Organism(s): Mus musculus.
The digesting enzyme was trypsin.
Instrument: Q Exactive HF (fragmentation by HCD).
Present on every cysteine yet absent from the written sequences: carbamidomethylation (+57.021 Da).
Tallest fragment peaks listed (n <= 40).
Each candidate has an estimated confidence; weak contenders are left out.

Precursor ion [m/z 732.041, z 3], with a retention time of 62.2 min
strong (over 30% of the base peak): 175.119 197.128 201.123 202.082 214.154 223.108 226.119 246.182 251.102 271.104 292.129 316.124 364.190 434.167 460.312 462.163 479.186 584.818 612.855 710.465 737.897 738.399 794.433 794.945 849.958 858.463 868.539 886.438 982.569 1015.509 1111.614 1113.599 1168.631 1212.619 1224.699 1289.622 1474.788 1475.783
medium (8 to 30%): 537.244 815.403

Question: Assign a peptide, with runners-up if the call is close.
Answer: SGGNYQISYLENSAHLTIVK (prob. 0.99)

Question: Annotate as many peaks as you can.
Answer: 201.123 (internal-IS); 202.082 (b3); 223.108 (internal-SY-CO); 246.182 (y2); 251.102 (internal-SY); 292.129 (internal-YQ); 316.124 (b4); 364.190 (internal-ISY); 460.312 (y4); 462.163 (b5-NH3); 479.186 (b5); 612.855 (y11^2+); 710.465 (y6); 737.897 (y13^2+); 738.399 (y13^2+ iso1); 794.433 (y14^2+); 849.958 (y15-NH3^2+); 858.463 (y15^2+); 868.539 (y8); 982.569 (y9); 1015.509 (b19-H2O^2+); 1111.614 (y10); 1224.699 (y11); 1474.788 (y13); 1475.783 (y13 iso1)

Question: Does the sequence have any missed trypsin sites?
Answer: Zero missed sites.

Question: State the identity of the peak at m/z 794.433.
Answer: It is y14^2+ at m/z 794.433: the last 14 residues (ISYLENSAHLTIVK), charge 2+.